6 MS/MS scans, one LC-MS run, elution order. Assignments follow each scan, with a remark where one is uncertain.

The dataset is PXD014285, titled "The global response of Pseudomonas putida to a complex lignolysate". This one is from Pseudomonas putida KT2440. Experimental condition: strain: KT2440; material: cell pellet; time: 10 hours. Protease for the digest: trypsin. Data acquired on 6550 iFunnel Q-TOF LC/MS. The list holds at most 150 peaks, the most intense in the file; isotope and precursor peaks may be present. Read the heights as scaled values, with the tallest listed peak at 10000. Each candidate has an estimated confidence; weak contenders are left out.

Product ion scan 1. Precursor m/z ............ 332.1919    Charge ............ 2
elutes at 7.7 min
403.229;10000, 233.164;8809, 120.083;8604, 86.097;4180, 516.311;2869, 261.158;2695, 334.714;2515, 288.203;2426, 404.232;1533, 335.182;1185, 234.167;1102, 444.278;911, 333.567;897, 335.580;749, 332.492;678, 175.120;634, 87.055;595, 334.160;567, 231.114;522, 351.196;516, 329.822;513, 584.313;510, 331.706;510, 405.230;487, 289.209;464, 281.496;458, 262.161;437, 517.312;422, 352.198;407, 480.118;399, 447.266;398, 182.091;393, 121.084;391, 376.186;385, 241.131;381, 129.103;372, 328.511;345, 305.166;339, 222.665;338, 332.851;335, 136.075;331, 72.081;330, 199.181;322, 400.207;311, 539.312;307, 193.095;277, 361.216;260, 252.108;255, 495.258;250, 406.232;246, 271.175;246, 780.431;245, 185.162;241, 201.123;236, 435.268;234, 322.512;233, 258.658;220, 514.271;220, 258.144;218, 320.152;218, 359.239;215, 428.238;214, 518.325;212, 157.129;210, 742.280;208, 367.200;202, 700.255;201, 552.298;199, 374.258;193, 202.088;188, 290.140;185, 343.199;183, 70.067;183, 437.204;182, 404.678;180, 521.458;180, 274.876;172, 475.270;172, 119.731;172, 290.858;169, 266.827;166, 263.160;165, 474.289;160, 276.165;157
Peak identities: -
What it could be: unassigned

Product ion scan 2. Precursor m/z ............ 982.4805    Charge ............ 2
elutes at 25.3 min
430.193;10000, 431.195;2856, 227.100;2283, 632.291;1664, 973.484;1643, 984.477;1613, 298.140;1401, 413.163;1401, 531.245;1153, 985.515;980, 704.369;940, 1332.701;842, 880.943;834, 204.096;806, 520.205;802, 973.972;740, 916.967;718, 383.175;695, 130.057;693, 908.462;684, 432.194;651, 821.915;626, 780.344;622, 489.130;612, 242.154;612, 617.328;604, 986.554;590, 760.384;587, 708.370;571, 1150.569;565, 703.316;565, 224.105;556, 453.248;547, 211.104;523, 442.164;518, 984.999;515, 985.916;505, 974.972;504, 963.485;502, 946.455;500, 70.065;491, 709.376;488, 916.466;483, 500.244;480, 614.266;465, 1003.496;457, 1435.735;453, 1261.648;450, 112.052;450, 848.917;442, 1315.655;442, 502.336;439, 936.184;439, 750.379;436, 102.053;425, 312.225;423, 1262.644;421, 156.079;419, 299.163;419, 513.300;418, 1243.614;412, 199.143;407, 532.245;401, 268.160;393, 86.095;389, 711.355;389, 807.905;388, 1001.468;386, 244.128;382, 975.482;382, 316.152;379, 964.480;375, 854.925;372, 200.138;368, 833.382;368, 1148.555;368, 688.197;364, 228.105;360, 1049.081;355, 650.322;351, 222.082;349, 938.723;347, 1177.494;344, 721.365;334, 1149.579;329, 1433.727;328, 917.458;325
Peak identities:
y2	204.096
y4	430.193
y5	531.245
y6	632.291
y7	703.316
y10	1001.468
y12	1243.614
b6	650.322
b7	721.365
b9	963.485
b11	1148.555
b12	1261.648
b13	1332.701
b14	1433.727
b17++	880.943
b18++	916.466
y4-NH3	413.163
y6-H2O	614.266
y10-NH3	984.477
b2-NH3	211.104
b5-NH3	520.205
b8-NH3	833.382
b9-NH3	946.455
b10-NH3	1003.496
b13-NH3	1315.655
b14-H2O++	708.370
b16-NH3++	807.905
a2	200.138
prec-H2O++	973.484
prec-NH3++	973.972
PE internal	227.100
PEA internal	298.140
immonium P	70.065
immonium L/I	86.095
PE internal isotope	228.105
y4 isotope	431.195
y4 2nd isotope	432.194
y5 isotope	532.245
b18++ isotope	916.967
b12 isotope	1262.644
What it could be:
1. QVGDHLAELGQLATTPEAN, very strong, 99%
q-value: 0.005
Source protein: Isocitrate dehydrogenase [NADP] (idh, Q88FS1)
Organism: Pseudomonas putida

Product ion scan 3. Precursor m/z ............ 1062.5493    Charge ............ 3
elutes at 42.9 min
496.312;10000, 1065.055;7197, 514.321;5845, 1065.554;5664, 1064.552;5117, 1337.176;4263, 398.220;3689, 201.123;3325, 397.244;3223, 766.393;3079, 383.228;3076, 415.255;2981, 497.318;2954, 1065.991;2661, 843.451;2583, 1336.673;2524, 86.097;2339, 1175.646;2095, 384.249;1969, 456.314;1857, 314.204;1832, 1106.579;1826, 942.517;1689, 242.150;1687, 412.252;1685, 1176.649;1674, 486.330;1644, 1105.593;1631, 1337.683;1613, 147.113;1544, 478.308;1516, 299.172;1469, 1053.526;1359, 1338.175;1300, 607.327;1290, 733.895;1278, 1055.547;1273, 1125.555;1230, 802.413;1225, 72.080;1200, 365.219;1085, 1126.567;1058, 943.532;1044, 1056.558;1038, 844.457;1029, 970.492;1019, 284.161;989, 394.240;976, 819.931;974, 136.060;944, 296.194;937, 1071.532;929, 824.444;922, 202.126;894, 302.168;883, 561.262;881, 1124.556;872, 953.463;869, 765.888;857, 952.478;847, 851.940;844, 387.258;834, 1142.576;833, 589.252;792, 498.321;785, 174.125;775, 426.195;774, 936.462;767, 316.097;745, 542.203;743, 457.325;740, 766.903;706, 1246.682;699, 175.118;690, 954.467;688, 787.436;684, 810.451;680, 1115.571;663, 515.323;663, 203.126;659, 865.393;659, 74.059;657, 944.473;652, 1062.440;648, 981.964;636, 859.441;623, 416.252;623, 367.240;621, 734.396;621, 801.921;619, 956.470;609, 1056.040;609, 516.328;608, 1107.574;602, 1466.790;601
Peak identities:
y1	147.113
y1++	74.059
y4	456.314
y8	843.451
y9	942.517
y10	1105.593
y14++	765.888
y16++	851.940
y27++	1336.673
b2	201.123
b3	314.204
b4	415.255
b5	514.321
b3-H2O	296.194
b4-H2O	397.244
b5-H2O	496.312
b16-NH3	1466.790
a4	387.258
a5	486.330
TVT-H2O internal	284.161
TVT internal	302.168
PDNV internal	426.195
immonium V	72.080
immonium L/I	86.097
b2 isotope	202.126
b5-H2O isotope	497.318
b5-H2O 2nd isotope	498.321
b5 isotope	515.323
y8 isotope	844.457
y27++ isotope	1337.176
y27++ 2nd isotope	1337.683
y27++ 3rd isotope	1338.175
What it could be:
1. TVITVPAN[Deamidated]GTVGTATVTAPDNVYVGTNDPVIK, moderate, 75%
2. TVITVPANGTVGTATVTAPDN[Deamidated]VYVGTNDPVIK, very weak, 10%
3. something unlisted, very weak, 15%
Source protein: Surface adhesion protein (PP_0168, Q88RG2)
Organism: Pseudomonas putida

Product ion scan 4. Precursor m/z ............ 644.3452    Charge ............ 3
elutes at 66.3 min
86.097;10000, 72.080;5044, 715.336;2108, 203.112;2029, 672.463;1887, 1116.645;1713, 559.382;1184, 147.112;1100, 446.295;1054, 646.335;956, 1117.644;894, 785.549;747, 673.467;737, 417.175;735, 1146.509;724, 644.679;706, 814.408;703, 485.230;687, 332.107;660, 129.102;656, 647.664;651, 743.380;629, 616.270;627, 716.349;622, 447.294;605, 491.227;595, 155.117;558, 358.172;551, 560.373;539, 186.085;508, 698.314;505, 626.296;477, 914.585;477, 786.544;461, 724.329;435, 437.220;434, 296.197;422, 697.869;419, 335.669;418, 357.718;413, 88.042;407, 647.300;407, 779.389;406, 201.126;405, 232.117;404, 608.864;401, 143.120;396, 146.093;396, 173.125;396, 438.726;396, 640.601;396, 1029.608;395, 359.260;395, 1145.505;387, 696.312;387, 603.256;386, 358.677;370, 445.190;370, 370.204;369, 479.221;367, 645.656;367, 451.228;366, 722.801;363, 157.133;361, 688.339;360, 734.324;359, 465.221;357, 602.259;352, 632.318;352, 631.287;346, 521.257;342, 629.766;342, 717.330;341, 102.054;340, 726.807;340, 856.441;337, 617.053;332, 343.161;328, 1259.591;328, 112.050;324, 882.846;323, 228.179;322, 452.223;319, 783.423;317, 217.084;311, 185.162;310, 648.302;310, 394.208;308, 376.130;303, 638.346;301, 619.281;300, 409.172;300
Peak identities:
y1	147.112
y3	359.260
y4	446.295
y5	559.382
y6	672.463
y7	785.549
y8	914.585
y9	1029.608
y10	1116.645
b4	417.175
b6	602.259
b7	715.336
b8	814.408
b11	1145.505
y1-H2O	129.102
b7-NH3	698.314
prec-NH3+++	638.346
GQ internal	186.085
SDE internal	332.107
AGQL internal	370.204
SDEL internal	445.190
immonium V	72.080
immonium L/I	86.097
immonium E	102.054
y4 isotope	447.294
b6 isotope	603.256
y6 isotope	673.467
y10 isotope	1117.644
b11 isotope	1146.509
What it could be:
1. VMDAGQLVSDELIISLVK selected as M+1, strong, 90%
Source protein: Adenylate kinase (adk, P0A136)
Organism: Pseudomonas putida

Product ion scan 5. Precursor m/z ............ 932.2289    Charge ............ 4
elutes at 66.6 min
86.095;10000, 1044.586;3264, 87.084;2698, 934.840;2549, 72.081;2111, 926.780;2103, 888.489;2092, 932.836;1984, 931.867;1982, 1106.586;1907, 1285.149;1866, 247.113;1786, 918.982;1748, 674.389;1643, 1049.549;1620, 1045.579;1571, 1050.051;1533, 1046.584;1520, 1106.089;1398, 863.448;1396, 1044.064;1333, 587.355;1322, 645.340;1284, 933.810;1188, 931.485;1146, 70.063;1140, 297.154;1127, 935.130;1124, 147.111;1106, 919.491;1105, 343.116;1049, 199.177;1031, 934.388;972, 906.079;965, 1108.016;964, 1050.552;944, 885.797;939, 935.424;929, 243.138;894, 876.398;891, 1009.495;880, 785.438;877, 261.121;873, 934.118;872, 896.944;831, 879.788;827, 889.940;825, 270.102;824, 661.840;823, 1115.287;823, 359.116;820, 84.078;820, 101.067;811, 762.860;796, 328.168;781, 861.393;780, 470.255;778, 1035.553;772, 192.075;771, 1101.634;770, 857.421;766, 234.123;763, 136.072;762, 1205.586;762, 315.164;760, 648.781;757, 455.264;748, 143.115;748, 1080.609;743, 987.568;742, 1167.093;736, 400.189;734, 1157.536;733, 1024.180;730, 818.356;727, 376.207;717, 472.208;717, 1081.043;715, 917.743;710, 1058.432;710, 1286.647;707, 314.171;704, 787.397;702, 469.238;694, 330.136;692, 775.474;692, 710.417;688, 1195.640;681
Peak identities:
y1	147.111
y5	587.355
y6	674.389
y8	888.489
y9	987.568
y10	1044.586
b19++	1049.549
b20++	1106.089
b24++	1285.149
VNAD internal	400.189
immonium P	70.063
immonium V	72.081
immonium L/I	86.095
b19++ isotope	1050.051
b19++ 2nd isotope	1050.552
b20++ isotope	1106.586
What it could be:
1. ITVNADHSLN[Deamidated]VPDHPIIPYIEGDGIGVDVSPVMIK, weak, 45%
2. ITVN[Deamidated]ADHSLNVPDHPIIPYIEGDGIGVDVSPVMIK, very weak, 25%
3. something unlisted, very weak, 30%

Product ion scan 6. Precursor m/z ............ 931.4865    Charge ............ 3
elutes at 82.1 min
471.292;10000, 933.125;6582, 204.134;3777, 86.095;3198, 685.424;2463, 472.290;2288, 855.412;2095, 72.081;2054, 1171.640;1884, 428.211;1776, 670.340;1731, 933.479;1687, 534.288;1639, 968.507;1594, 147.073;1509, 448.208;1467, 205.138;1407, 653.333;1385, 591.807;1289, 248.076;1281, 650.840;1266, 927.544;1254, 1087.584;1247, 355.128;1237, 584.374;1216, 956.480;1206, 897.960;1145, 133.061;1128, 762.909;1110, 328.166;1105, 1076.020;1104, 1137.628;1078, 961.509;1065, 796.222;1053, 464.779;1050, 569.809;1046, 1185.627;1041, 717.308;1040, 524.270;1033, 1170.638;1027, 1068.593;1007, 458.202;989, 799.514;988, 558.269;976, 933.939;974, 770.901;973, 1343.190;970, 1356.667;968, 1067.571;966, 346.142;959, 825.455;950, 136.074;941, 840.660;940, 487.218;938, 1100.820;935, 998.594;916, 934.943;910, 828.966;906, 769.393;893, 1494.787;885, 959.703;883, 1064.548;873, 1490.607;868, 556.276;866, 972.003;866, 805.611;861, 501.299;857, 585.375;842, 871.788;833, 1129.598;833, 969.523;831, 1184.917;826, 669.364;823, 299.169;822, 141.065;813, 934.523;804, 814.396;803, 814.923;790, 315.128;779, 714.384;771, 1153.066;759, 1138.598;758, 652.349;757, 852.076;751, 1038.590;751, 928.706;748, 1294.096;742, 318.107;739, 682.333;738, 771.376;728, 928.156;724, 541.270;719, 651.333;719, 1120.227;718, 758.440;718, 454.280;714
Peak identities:
y2	204.134
y5	471.292
y6	584.374
y7	685.424
y9	927.544
y10	998.594
y19++	969.523
b3	299.169
b4	428.211
b5	556.276
b6	669.364
b8	855.412
b9	968.507
b10	1067.571
b11	1138.598
b14	1494.787
y11-NH3	1038.590
b6-H2O	651.333
ADQ internal	315.128
immonium V	72.081
immonium L/I	86.095
y2 isotope	205.138
y6 isotope	585.375
What it could be:
1. NALEQLGQ[Deamidated]IVADQLENGAEITLPGIGK, moderate, 65%
2. NALEQ[Deamidated]LGQIVADQLENGAEITLPGIGK, very weak, 20%
3. N[Deamidated]ALEQLGQIVADQLENGAEITLPGIGK, very weak, 5%
Source protein: DNA-binding protein HU, form N (hupN, Q88P78)
Organism: Pseudomonas putida